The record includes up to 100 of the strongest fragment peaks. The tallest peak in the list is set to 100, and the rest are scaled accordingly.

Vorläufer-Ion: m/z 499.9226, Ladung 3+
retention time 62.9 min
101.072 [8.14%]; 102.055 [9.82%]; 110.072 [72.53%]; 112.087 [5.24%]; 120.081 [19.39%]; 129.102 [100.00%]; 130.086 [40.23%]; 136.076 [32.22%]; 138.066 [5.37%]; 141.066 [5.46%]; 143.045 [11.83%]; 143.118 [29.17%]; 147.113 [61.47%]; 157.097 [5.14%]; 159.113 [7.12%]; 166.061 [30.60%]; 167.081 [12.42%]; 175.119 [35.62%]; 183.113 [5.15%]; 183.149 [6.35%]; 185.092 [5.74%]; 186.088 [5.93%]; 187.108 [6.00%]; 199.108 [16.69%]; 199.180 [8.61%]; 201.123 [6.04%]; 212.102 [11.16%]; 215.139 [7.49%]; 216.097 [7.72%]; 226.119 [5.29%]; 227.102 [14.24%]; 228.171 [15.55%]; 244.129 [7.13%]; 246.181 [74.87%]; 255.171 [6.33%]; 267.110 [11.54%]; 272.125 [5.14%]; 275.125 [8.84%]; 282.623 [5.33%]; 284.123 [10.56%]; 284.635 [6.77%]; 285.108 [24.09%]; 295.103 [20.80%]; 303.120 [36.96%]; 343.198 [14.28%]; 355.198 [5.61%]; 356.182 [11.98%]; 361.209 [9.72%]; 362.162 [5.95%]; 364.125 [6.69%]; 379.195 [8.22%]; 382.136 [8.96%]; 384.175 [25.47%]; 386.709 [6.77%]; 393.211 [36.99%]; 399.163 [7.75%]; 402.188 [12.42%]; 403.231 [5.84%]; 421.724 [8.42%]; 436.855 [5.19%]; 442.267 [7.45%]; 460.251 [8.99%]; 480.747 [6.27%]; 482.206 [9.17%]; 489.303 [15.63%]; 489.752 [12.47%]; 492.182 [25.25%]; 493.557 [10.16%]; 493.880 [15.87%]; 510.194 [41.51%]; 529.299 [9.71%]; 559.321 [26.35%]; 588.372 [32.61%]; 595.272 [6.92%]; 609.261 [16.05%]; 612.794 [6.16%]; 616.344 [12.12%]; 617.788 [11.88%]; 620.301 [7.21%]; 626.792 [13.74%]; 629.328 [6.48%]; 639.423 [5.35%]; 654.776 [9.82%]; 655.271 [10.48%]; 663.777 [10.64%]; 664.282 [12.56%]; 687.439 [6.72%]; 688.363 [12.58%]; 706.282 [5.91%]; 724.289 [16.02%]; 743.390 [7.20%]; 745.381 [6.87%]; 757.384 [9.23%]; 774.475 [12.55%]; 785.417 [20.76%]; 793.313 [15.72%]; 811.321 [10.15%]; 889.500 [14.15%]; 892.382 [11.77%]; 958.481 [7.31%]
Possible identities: {"(+27.99)-HESQVDSVVKDVK": 0.85}
PTMs: formylation on the N-terminus
Error: -0.7 ppm
Matched intensity: 49%
Bonds covered: 12 of 12
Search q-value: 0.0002
Neutral mass: 1496.746 Da
Residues whose order the peaks leave open: none
Peak identities: imm. Q (101.072); imm. E (102.055); imm. H (110.072); y1-H2O (129.102); y1-NH3 (130.086); a1 (138.066); y1 (147.113); b1 (166.061); y2-H2O (228.171); y2 (246.181); a2 (267.110); b2 (295.103); y3-H2O (343.198); y3 (361.209); b3-H2O (364.125); b3 (382.136); internal VVKD (442.267); y4 (489.303); b4-H2O (492.182); b4 (510.194); y5 (588.372); b5 (609.261); b11-H2O^2 (617.788); b11^2 (626.792); y6 (687.439); b6-H2O (706.282); b6 (724.289); y7 (774.475); b7-H2O (793.313); b7 (811.321); y8 (889.500); b8-H2O (892.382)

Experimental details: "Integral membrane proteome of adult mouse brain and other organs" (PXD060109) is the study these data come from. The analysed material came from Mus musculus. Sample conditions: genotype: wild type; material: skeletal muscle; extract: integral membrane fraction (carbonate-extracted); time: adult. The digestion used trypsin.